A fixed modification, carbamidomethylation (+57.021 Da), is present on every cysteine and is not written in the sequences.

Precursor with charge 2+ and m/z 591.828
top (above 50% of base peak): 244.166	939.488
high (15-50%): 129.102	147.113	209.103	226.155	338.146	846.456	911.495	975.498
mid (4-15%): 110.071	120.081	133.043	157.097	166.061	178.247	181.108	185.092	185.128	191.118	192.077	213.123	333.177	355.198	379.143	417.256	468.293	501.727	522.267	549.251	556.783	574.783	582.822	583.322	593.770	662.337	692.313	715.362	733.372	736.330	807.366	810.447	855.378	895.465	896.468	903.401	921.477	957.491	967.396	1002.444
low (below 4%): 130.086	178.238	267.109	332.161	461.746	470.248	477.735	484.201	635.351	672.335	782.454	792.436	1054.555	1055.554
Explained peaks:
147.113	y1
244.166	y2
715.362	y7
213.123	b2
468.293	b4
810.447	b8
939.488	b9
470.248	b9 2+
129.102	y1-H2O
130.086	y1-NH3
226.155	y2-H2O
355.198	y3-H2O
635.351	b6-NH3
792.436	b8-H2O
921.477	b9-H2O
185.128	a2
782.454	a8
911.495	a9
582.822	parent-H2O 2+
157.097	PS-CO internal
185.092	PS internal
583.322	parent-H2O 2+ isotope
Interpretation: (+26.02)-VSVRPSGTEPK
Confidence in the match: 80%
Observed mass: 1181.641 Da

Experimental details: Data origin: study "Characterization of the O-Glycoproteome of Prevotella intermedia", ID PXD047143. The sample originates from Prevotella intermedia ATCC 25611 = DSM 20706. enzyme=trypsin. Fragment spectra were generated by HCD and measured on Orbitrap Fusion Lumos.